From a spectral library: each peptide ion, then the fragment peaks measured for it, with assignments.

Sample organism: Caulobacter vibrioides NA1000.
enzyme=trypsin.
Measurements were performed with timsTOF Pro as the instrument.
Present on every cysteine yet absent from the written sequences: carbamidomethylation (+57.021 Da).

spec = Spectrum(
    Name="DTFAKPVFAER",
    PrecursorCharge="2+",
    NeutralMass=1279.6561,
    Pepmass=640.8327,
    data={
    267.147: 22,
    268.391: 21,
    274.217: 16,
    325.219: 27,
    346.137: (16, "b3-H2O"),
    354.170: 18,
    364.145: (16, "b3"),
    365.149: 17,
    373.150: 24,
    384.153: 21,
    386.702: 18,
    419.159: 15,
    422.218: 24,
    424.251: 24,
    430.756: 25,
    435.181: (46, "b4"),
    435.205: 26,
    458.293: 19,
    459.094: 21,
    466.684: 16,
    487.749: 16,
    488.225: 16,
    488.684: 14,
    502.232: 26,
    502.293: 32,
    512.300: 21,
    512.651: 24,
    538.776: 15,
    544.326: 28,
    554.678: 17,
    559.237: 14,
    564.654: 18,
    568.287: 25,
    570.778: 22,
    577.265: 15,
    579.306: 24,
    583.322: (35, "y10²⁺"),
    608.314: 18,
    621.338: (19, "y5"),
    660.336: (20, "b6"),
    661.338: 26,
    674.305: 22,
    704.383: 16,
    718.344: 46,
    718.389: (495, "y6"),
    720.377: 77,
    759.422: 21,
    764.397: 15,
    764.426: 19,
    783.331: 24,
    788.301: 18,
    825.411: 15,
    846.482: (76, "y7"),
    847.485: (77, "y7+i"),
    917.519: (66, "y8"),
    927.581: 20,
    944.430: 17,
    946.456: 22,
    988.471: 16,
    1064.588: (140, "y9"),
    1066.508: 21,
    1263.639: 71,
    1280.659: (999, "parent"),
    1282.626: 85
}
)
Est. probability: 99%